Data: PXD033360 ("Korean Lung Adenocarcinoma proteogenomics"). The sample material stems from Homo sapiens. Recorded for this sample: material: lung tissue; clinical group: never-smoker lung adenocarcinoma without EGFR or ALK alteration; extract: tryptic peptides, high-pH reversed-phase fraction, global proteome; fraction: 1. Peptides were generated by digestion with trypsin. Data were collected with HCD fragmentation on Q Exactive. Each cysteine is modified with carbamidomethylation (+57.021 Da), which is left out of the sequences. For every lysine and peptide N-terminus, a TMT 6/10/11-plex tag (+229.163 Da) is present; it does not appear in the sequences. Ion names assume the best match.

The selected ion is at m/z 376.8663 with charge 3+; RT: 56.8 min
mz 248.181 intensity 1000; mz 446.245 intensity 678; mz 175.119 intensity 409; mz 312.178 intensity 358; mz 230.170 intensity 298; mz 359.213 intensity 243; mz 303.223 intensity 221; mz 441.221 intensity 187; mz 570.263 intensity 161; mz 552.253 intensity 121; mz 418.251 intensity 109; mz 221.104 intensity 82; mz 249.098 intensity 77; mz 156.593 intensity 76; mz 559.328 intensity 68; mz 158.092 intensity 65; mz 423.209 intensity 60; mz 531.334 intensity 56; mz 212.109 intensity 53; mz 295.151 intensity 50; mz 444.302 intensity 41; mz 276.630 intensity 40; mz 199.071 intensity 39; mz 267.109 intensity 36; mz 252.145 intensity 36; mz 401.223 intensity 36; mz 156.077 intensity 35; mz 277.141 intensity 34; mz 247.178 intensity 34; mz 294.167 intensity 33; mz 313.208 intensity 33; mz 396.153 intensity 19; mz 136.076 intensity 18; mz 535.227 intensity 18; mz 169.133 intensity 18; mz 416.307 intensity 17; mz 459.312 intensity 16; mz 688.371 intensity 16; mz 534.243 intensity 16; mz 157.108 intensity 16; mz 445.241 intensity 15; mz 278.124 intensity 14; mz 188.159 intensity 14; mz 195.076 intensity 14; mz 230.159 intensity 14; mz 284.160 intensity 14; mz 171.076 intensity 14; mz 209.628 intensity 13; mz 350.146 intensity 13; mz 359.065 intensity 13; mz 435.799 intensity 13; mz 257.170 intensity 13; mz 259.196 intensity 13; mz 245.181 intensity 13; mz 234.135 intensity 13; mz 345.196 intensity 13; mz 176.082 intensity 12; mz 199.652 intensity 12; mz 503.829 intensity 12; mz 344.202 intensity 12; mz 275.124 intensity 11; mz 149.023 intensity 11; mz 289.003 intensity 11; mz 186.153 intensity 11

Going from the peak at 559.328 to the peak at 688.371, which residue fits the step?
Here the gap is 129.043, a match for glutamate (E) with its residue mass of 129.043.

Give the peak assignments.
y(2)++ = 156.59, y(1)-H2O = 157.11, y(1)-NH3 = 158.09, y(1) = 175.12, y(3)-H2O++ = 212.11, whole tag = 230.17, internal-EH-H2O = 249.10, internal-EH = 267.11, y(4)-H2O++ = 276.63, y(2)-H2O = 294.17, y(2)-NH3 = 295.15, y(2) = 312.18, b(1) = 345.20, internal-EEH = 396.15, a(2) = 418.25, y(3)-H2O = 423.21, y(3) = 441.22, b(2) = 446.25, a(3) = 531.33, y(4)-H2O = 552.25, b(3) = 559.33, y(4) = 570.26, b(4) = 688.37

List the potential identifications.
DTIEEHR
Match confidence: 0.99

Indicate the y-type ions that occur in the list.
y1, y2, y3 and y4.

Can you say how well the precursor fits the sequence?
The deviation from the calculated m/z of 376.8664 is -0.3 ppm.